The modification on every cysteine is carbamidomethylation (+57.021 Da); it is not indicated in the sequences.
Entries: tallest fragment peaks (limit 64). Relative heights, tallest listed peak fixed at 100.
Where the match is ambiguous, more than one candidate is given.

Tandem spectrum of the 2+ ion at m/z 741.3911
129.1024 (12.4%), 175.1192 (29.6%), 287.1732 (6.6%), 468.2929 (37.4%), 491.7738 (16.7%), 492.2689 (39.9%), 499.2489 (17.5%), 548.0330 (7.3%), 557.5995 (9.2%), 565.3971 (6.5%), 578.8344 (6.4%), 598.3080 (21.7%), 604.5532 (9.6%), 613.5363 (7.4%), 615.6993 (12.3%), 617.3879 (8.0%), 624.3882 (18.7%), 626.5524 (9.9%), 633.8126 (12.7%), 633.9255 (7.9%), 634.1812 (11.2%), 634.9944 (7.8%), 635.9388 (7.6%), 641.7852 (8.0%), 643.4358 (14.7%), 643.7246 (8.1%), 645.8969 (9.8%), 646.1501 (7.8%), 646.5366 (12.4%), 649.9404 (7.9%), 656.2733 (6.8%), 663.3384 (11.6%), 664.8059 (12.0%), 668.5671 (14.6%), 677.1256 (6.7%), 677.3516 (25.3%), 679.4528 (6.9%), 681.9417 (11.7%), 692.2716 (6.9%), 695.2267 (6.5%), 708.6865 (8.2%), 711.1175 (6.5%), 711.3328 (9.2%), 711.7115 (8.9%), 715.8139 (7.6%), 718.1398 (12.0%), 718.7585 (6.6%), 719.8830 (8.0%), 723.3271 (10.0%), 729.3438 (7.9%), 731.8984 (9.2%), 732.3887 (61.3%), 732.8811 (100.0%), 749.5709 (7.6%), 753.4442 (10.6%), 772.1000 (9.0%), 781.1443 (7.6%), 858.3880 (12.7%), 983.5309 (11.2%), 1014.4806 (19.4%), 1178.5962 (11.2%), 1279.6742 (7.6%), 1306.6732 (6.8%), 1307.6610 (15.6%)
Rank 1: KSAPDTQ[Deamidated]ERPPVR
ID confidence: 0.98
Next best: none found
Elemental formula: C62H104N20O22 | Mass error: +2.9 ppm | Bond coverage: 7 of 12 | Precursor neutral mass: 1480.768 Da
Ions assigned: y1 = 175.12 | y4 = 468.29 | y5 = 624.39 | y6 = 753.44 | y8 = 983.53 | y8++ = 492.27 | y10++ = 598.31 | y12++ = 677.35 | b3 = 287.17 | b5 = 499.25 | b7 = 729.34 | b8 = 858.39 | b9 = 1014.48 | b12 = 1307.66 | y10-NH3 = 1178.60 | b7-H2O = 711.33 | a12 = 1279.67 | p-H2O++ = 732.39 | p-NH3++ = 732.88

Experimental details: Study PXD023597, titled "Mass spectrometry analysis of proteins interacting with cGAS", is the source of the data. Sample from Homo sapiens. Conditions of this sample: strain: HEK293A; material: cell lysate immunoprecipitate; extract: S-protein agarose pull-down, SDS-PAGE gel slices, trypsin digest. The peptides result from digestion with trypsin. MS2 spectra: HCD, acquired on LTQ Orbitrap Elite.